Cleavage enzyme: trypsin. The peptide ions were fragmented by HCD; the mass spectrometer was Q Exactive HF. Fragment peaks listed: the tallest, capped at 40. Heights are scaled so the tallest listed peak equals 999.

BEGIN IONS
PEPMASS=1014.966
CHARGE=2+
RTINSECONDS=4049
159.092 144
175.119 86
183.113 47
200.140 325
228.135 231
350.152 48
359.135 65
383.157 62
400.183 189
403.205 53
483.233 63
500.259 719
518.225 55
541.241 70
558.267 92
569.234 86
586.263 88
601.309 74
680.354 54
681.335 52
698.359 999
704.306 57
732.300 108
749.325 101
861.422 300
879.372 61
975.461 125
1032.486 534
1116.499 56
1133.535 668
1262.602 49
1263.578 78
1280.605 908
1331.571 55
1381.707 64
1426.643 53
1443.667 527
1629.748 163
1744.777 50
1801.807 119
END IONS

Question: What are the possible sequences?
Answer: {"NLGDWYFTGNYPTPGGNR": "99%"}

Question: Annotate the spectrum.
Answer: 175.119 -> y1; 403.205 -> y4; 500.259 -> y5; 601.309 -> y6; 698.359 -> y7; 861.422 -> y8; 975.461 -> y9; 1032.486 -> y10; 1133.535 -> y11; 1280.605 -> y12; 1443.667 -> y13; 1629.748 -> y14; 1744.777 -> y15; 1801.807 -> y16; 228.135 -> b2; 400.183 -> b4; 586.263 -> b5; 749.325 -> b6; 1331.571 -> b11; 483.233 -> y5-NH3; 680.354 -> y7-H2O; 681.335 -> y7-NH3; 1116.499 -> y11-NH3; 558.267 -> y11-H2O++; 1262.602 -> y12-H2O; 1263.578 -> y12-NH3; 1426.643 -> y13-NH3; 383.157 -> b4-NH3; 569.234 -> b5-NH3; 732.300 -> b6-NH3; 879.372 -> b7-NH3; 200.140 -> a2; 350.152 -> internal WY; 359.135 -> internal GDW; 159.092 -> imm(W)

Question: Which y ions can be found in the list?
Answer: y1, y4, y5, y6, y7, y8, y9, y10, y11, y12, y13, y14, y15 and y16.